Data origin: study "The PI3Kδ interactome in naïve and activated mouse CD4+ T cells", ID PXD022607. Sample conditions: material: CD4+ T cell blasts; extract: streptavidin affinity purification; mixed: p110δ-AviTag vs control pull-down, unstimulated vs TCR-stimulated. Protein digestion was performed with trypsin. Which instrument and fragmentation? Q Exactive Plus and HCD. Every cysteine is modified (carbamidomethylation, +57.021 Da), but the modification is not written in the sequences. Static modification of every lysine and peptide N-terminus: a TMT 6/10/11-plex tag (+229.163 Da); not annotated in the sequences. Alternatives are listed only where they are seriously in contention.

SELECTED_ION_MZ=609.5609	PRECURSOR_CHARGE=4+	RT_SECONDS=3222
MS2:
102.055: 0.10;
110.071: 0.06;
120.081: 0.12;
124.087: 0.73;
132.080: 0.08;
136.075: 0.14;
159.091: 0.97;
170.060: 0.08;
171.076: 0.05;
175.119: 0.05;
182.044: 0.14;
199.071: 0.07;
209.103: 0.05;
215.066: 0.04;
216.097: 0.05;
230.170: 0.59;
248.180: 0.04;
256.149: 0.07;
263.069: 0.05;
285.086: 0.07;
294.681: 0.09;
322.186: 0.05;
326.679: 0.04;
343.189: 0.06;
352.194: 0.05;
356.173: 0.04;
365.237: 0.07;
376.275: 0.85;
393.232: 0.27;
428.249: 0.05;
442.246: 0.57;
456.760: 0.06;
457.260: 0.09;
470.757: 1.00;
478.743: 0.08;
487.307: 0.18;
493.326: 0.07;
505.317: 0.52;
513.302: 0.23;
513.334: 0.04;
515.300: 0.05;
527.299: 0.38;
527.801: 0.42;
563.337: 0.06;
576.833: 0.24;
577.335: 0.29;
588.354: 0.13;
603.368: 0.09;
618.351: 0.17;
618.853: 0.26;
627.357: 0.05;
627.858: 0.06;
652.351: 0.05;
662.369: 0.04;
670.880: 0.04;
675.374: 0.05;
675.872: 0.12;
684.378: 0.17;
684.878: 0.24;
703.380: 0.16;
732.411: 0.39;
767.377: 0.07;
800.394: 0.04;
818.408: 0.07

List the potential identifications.
YPIEHGIITNWDDM(ox)EK, probability 99%

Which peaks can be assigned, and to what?
| m/z | ion |
|---|---|
| 159.091 | W immonium |
| 376.275 | y(1) |
| 230.170 | cleaved tag |
| 505.317 | y(2) |
| 732.411 | b(4) |
| 577.335 | b(8) 2+ isotope |
| 393.232 | b(1) |
| 618.853 | b(9)-H2O 2+ isotope |
| 576.833 | b(8) 2+ |
| 684.878 | b(10) 2+ isotope |
| 487.307 | y(2)-H2O |
| 618.351 | b(9)-H2O 2+ |
| 684.378 | b(10) 2+ |
| 703.380 | y(4)-CH4SO |
| 136.075 | Y immonium |
| 588.354 | y(3)-CH4SO |
| 102.055 | E immonium |
| 603.368 | b(3) |
| 294.681 | y(3)-CH4SO 2+ |
| 365.237 | a(1) |
| 767.377 | y(4) |
| 818.408 | y(5)-CH4SO |
| 110.071 | H immonium |
| 627.858 | b(9) 2+ isotope |
| 675.374 | b(10)-H2O 2+ |
| 652.351 | y(3) |
| 627.357 | b(9) 2+ |
| 326.679 | y(3) 2+ |

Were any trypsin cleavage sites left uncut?
No site was missed.

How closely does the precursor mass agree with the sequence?
Expected m/z 609.5634; deviation -4.1 ppm.